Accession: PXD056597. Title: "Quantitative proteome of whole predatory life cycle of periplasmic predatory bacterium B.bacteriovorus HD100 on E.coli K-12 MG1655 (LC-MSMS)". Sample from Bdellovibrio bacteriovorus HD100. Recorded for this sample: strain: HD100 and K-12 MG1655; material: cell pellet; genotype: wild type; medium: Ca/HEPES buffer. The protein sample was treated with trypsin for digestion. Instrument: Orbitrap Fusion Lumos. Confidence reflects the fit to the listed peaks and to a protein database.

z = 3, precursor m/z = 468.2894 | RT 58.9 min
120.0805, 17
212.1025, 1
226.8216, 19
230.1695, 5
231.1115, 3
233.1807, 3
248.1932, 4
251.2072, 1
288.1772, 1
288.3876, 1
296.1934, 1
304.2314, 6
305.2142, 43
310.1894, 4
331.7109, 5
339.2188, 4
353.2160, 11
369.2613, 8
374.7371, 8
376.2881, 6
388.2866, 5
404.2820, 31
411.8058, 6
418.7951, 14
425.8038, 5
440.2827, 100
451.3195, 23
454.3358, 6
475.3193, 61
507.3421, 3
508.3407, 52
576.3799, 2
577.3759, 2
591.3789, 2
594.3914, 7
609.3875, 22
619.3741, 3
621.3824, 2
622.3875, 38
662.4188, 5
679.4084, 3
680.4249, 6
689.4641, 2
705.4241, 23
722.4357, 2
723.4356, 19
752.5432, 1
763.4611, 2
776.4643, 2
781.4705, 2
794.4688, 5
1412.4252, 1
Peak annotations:
m/z 120.0805: imm(F)
m/z 296.1934: y3-H2O^2
m/z 305.2142: cleaved tag
m/z 331.7109: y4-H2O^2
m/z 376.2881: a1
m/z 404.2820: b1
m/z 451.3195: y1
m/z 475.3193: b2
m/z 508.3407: y2
m/z 591.3789: y3-H2O
m/z 594.3914: a3
m/z 609.3875: y3
m/z 622.3875: b3
m/z 662.4188: y4-H2O
m/z 680.4249: y4
m/z 705.4241: b4-H2O
m/z 723.4356: b4
m/z 763.4611: y5-H2O
m/z 776.4643: b5-H2O
m/z 781.4705: y5
m/z 794.4688: b5
Candidate sequences:
1) (tmtpro)-VAFTATGK(tmtpro) (almost certain, 99%)
Calculated mass: 1401.8477 Da
Share of listed intensity explained: 61%
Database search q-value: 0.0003
Organism: Bdellovibrio bacteriovorus
Measured neutral mass: 1401.846 Da